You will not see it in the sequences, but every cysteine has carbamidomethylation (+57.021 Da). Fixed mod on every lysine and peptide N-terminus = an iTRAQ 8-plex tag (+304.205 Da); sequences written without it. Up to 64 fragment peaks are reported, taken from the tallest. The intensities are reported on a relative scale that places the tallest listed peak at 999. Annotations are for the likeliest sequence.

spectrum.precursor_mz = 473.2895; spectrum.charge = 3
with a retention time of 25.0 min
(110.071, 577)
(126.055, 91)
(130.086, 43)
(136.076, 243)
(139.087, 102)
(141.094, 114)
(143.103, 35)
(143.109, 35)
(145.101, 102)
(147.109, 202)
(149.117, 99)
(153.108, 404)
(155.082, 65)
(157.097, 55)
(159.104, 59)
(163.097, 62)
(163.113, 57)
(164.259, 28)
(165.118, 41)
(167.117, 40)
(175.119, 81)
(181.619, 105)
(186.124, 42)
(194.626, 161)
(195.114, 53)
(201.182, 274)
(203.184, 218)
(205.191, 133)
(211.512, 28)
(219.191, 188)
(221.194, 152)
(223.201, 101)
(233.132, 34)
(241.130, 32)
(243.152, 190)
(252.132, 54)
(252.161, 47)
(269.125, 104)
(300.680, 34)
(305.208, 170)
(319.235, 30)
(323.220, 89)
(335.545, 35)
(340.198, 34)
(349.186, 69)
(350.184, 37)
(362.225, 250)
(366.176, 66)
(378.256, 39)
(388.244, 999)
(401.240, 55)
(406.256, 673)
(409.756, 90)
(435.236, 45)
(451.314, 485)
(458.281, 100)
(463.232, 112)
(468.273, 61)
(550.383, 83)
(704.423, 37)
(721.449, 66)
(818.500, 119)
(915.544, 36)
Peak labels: 451.314 (y1 +K); 550.383 (y2 +V); 721.449 (y4 +GN); 818.500 (y5 +P); 409.756 (y5++); 915.544 (y6 +P); 458.281 (y6++); 406.256 (b1 +T); 704.423 (y4-NH3); 401.240 (y5-NH3++); 378.256 (a1); 252.132 (int PPG); 269.125 (int PGN); 349.186 (int PPPG); 366.176 (int PPGN)
Assignment: TPPPGNVK
P(correct): 99%
Runners-up: none
Mods: only the fixed ones | Theoretical neutral mass: 1416.8550 Da | Bonds covered: 6 of 7 | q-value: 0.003

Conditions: Origin (species): Capra hircus. Sample conditions: strain: Anhui white goat; material: ovary; itraq mix: prepubertal and pubertal ovaries. Digest: trypsin. The spectra were recorded on Q Exactive HF.